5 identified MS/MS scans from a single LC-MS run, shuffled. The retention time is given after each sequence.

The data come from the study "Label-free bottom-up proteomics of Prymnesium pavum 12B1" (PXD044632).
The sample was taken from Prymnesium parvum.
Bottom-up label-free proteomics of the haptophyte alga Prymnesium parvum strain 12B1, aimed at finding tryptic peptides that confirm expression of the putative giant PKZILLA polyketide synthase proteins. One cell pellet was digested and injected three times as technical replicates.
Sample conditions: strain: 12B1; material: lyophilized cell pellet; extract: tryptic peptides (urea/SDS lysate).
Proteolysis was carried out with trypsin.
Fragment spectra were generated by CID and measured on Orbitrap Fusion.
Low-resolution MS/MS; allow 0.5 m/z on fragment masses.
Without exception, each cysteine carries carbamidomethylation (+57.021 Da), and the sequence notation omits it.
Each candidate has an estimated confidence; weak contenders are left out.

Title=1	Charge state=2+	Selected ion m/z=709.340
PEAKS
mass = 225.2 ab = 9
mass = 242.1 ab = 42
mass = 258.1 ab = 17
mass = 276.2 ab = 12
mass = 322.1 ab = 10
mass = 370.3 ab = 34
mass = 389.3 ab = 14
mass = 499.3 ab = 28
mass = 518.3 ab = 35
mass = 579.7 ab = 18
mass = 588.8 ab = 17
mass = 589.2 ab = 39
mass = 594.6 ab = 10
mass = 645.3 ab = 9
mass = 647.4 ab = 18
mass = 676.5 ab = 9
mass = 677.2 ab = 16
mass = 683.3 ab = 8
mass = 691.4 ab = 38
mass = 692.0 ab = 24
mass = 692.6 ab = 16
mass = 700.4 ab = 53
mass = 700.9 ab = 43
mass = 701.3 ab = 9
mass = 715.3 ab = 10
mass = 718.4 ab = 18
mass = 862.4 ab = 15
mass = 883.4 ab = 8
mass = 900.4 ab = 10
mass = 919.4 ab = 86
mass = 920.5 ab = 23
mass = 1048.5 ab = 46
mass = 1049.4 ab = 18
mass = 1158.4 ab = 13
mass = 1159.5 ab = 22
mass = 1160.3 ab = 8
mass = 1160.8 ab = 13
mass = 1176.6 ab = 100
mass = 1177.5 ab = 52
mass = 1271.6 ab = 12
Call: LQQEGGSAEEIEK
Confidence in the match: firm
Lower-ranked matches: none in contention
Fragment assignments: 225.2: b(2)-NH3; 242.1: b(2); 258.1: y(2)-H2O; 276.2: y(2); 370.3: b(3); 389.3: y(3); 499.3: b(4); 518.3: y(4); 579.7: y(11)-H2O^2; 589.2: y(11)^2; 647.4: y(5); 683.3: b(7)-NH3; 718.4: y(6); 862.4: y(8); 883.4: b(9)-NH3; 900.4: b(9); 919.4: y(9); 920.5: y(9)+i; 1048.5: y(10); 1049.4: y(10)+i; 1159.5: y(11)-NH3; 1160.3: y(11)-NH3+i; 1176.6: y(11); 1177.5: y(11)+i; 1271.6: b(12)
RT (min): 31.8

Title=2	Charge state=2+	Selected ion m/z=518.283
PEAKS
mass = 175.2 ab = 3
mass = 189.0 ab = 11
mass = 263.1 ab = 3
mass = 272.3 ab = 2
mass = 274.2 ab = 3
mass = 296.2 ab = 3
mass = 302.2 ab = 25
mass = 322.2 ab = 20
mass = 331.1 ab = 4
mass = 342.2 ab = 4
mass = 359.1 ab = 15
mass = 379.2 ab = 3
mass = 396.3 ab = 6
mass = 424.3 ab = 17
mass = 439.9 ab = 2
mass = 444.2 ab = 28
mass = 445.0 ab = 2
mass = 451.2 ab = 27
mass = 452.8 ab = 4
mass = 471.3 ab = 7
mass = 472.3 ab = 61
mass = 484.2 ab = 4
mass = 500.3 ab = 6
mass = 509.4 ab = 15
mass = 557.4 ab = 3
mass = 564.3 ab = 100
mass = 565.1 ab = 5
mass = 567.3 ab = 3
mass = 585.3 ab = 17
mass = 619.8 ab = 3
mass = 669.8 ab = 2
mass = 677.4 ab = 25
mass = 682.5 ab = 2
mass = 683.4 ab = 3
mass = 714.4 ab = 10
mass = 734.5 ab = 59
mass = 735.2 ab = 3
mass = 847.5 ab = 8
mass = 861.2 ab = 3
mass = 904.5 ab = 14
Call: MGLGILEFR
Confidence in the match: firm
Lower-ranked matches: none in contention
Fragment assignments: 175.2: y(1); 189.0: b(2); 274.2: a(3); 302.2: b(3); 322.2: y(2); 342.2: b(4)-NH3; 359.1: b(4); 424.3: y(7)^2; 451.2: y(3); 452.8: y(8)^2; 472.3: b(5); 509.4: prec-H2O^2; 557.4: a(6); 564.3: y(4); 567.3: b(6)-H2O; 585.3: b(6); 677.4: y(5); 714.4: b(7); 734.5: y(6); 847.5: y(7); 904.5: y(8)
RT (min): 103.6

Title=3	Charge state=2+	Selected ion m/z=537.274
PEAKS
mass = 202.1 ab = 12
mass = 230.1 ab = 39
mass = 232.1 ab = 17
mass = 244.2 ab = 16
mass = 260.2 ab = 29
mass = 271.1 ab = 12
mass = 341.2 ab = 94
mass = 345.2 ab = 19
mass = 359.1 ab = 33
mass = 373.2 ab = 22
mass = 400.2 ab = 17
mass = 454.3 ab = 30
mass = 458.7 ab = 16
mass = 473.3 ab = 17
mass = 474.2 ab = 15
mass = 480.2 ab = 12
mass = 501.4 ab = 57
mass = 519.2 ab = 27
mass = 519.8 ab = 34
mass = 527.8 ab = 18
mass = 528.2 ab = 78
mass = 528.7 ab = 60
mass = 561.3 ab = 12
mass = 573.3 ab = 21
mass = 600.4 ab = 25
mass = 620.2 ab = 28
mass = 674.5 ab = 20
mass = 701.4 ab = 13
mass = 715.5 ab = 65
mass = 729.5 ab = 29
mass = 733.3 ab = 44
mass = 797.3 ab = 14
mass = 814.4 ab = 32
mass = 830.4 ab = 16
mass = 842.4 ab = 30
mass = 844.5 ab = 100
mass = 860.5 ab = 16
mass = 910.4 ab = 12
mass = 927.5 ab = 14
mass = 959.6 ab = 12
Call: NDEDVQILK
Confidence in the match: firm
Lower-ranked matches: none in contention
Fragment assignments: 202.1: a(2); 230.1: b(2); 260.2: y(2); 341.2: b(3)-H2O; 359.1: b(3); 373.2: y(3); 474.2: b(4); 480.2: y(8)^2; 501.4: y(4); 528.2: prec-H2O^2; 573.3: b(5); 600.4: y(5); 701.4: b(6); 715.5: y(6); 797.3: b(7)-NH3; 814.4: b(7); 844.5: y(7); 910.4: b(8)-NH3; 927.5: b(8); 959.6: y(8)
RT (min): 50.1

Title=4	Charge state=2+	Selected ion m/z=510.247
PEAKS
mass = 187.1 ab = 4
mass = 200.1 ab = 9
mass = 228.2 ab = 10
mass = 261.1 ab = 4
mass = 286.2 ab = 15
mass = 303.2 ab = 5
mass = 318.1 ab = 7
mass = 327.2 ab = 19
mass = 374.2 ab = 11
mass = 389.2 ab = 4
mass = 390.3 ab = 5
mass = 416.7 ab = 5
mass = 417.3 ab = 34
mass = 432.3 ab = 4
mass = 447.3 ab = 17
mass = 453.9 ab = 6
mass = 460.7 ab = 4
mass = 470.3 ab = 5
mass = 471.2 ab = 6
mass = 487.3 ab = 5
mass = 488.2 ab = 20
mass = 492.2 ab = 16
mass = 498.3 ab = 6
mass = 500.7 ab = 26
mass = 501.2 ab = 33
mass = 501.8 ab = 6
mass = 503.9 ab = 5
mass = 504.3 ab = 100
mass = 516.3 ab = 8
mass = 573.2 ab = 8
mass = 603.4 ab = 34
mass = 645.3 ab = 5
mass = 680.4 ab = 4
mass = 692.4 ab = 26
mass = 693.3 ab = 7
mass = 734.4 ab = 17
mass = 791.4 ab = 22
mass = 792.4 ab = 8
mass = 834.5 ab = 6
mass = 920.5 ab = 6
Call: VGEMVGGSQR
Confidence in the match: firm
Lower-ranked matches: none in contention
Fragment assignments: 286.2: b(3); 303.2: y(2); 389.2: a(4); 390.3: y(3); 417.3: b(4); 432.3: y(8)^2; 447.3: y(4); 460.7: y(9)^2; 487.3: y(5)-NH3; 488.2: a(5); 498.3: b(5)-H2O; 501.2: prec-H2O^2; 504.3: y(5); 516.3: b(5); 573.2: b(6); 603.4: y(6); 734.4: y(7); 920.5: y(9)
RT (min): 22.5

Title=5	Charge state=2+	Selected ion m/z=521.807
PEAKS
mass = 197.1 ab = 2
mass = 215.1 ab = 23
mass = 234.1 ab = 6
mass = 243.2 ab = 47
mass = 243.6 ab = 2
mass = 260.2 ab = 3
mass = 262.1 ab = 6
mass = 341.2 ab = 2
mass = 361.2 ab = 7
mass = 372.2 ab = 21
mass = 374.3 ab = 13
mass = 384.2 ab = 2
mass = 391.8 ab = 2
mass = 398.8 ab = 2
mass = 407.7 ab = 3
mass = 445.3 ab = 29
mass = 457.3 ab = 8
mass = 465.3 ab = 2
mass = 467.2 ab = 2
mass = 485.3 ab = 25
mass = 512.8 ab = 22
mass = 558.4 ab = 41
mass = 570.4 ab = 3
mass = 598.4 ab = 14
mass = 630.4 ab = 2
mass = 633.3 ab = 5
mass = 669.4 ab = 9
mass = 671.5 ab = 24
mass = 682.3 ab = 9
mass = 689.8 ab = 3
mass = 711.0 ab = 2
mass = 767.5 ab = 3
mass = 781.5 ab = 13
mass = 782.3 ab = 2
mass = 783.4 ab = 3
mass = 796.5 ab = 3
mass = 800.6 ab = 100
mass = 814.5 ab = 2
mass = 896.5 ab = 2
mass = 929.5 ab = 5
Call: LEEIIANLK
Confidence in the match: firm
Lower-ranked matches: none in contention
Fragment assignments: 215.1: a(2); 243.2: b(2); 260.2: y(2); 372.2: b(3); 374.3: y(3); 445.3: y(4); 457.3: a(4); 485.3: b(4); 512.8: prec-H2O^2; 558.4: y(5); 570.4: a(5); 598.4: b(5); 669.4: b(6); 671.5: y(6); 783.4: b(7); 800.6: y(7); 896.5: b(8); 929.5: y(8)
RT (min): 74.8